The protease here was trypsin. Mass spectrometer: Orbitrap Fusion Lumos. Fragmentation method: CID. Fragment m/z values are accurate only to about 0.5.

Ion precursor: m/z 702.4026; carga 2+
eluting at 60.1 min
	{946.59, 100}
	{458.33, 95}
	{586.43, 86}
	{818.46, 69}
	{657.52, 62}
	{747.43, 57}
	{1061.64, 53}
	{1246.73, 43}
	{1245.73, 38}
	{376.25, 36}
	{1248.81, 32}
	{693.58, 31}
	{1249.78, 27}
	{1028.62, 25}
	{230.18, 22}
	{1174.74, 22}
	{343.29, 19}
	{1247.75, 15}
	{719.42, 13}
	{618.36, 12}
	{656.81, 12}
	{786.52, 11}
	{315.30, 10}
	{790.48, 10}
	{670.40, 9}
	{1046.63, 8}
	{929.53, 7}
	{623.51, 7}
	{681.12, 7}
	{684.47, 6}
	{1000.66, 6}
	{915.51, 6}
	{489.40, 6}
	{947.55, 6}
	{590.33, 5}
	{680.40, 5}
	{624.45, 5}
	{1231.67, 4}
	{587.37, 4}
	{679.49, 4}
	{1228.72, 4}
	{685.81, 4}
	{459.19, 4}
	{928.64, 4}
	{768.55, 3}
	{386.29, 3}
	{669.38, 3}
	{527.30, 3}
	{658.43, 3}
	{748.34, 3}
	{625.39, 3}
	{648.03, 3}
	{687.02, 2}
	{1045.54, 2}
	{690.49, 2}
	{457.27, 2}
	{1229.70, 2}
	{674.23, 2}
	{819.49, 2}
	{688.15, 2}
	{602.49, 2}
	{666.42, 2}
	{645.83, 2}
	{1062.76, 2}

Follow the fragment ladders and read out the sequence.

Precursor m/z = 702.4026, charge = 2+, neutral mass = 1402.791 Da.

y ions: C-terminus first, starting mass water plus a proton (19.018):
y1 376.25: +357.23 = K(+229.16)
y2 489.40: +113.15 = L/I
y3 586.43: +97.03 = P
y4 657.52: +71.09 = A
y5 786.52: +129.00 = E
y6 946.59: +160.07 = C(+57.02)
y7 1061.64: +115.05 = D
From: last y ion; to: whole peptide (MH+); difference: 342.16 = L/I with the terminal +229.16

b series, read from the N-terminus, beginning at a proton (1.007):
b1 343.29: +342.28 = L/I with the terminal +229.16
b2 458.33: +115.04 = D
b3 618.36: +160.03 = C(+57.02)
b4 747.43: +129.07 = E
b5 818.46: +71.03 = A
b6 915.51: +97.05 = P
b7 1028.62: +113.11 = L/I
Remainder from the last b ion to MH+ minus water: 357.17 = K(+229.16)

The sequence assigned to this spectrum is [+229.1629]-IDC[+57.0215]EAPLK[+229.1629], and its computed mass is 1402.790 Da. The mass differences alone cannot distinguish L from I.

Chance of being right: 0.99
Peak labels: y6+ at 946.59, b2+ at 458.33, y3+ at 586.43, b5+ at 818.46, y4+ at 657.52, b4+ at 747.43, y7+ at 1061.64, y1+ at 376.25, p-H2O++ at 693.58, b7+ at 1028.62, b1+ at 343.29, a4+ at 719.42, b3+ at 618.36, y5+ at 786.52, a1+ at 315.30, a5+ at 790.48, y6-NH3+ at 929.53, a7+ at 1000.66, b6+ at 915.51, y2+ at 489.40, y6+ isotope at 947.55, a3+ at 590.33, y3+ isotope at 587.37, b2+ isotope at 459.19, y6-H2O+ at 928.64, y5-H2O+ at 768.55, y4+ isotope at 658.43, b4+ isotope at 748.34, b5+ isotope at 819.49, y7+ isotope at 1062.76